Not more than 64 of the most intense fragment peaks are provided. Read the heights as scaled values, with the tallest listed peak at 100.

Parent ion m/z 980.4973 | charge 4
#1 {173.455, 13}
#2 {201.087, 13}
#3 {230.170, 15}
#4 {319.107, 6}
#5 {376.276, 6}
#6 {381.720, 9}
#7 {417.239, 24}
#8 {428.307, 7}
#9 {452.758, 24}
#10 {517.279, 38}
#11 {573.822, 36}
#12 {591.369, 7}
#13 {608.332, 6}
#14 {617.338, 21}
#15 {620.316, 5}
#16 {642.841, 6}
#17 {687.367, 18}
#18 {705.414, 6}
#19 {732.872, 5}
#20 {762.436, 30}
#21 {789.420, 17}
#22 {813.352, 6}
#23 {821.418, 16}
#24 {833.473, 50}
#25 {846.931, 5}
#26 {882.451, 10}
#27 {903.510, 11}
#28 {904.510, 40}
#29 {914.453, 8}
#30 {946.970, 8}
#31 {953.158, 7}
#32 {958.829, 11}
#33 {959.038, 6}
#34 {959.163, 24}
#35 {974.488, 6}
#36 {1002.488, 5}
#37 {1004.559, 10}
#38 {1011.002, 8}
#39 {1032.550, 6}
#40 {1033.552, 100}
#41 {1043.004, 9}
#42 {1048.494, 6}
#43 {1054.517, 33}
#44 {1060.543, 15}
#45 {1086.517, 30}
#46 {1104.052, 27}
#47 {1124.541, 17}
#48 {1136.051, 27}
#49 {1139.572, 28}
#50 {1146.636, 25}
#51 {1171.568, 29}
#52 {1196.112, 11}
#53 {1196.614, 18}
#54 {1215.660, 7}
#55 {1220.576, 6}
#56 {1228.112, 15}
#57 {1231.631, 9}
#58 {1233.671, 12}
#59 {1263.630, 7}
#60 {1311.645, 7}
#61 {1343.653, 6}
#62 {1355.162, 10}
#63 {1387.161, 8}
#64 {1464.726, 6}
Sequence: (tmt)-VVYGGGAAEISC(cam)ALAVSQEADK(tmt)C(cam)PTLEQYAM(ox)R [firm, 99%]
Chemical formula: C162[13C]8H274N42[15N]2O55S3
Intensity explained: 69%
Protein match: T-complex protein 1 subunit epsilon (CCT5, P48643)
Location: 418-449
Peak labels:
ion	m/z
b9	1033.552
b7	833.473
b8	904.510
y16-CH4SO(2+)	1054.517
y16(2+)	1086.517
b6	762.436
y18(2+)	1171.568
y18-CH4SO(2+)	1139.572
y17(2+)	1136.051
y17-CH4SO(2+)	1104.052
b10	1146.636
y19-CH4SO(2+) 13C	1196.614
y11-CH4SO(2+)	789.420
y9	1124.541
y11(2+)	821.418
y9-CH4SO	1060.543
y19(2+)	1228.112
cleaved tag	230.170
internal-AE	201.087
b11	1233.671
y19-CH4SO(2+)	1196.112
y22-CH4SO(2+)	1355.162
y13-CH4SO(2+)	882.451
y20-CH4SO(2+)	1231.631
y15(2+)	1043.004
y15-CH4SO(2+)	1011.002
y13(2+)	914.453
y22(2+)	1387.161
y21-CH4SO(2+)	1311.645
y20(2+)	1263.630
b2	428.307
b3	591.369
b11-H2O	1215.660
internal-SC(cam)A	319.107
y10-CH4SO	1220.576
b13	1464.726
y6	813.352
b5	705.414
y21(2+)	1343.653
y5-CH4SO	620.316

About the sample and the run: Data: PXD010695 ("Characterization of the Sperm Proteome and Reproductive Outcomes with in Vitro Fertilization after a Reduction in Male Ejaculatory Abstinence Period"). The sample comes from Homo sapiens. Sample details: material: sperm from semen; clinical group: normal. Protein digestion was performed with trypsin. Recorded with HCD fragmentation (instrument: Orbitrap Fusion).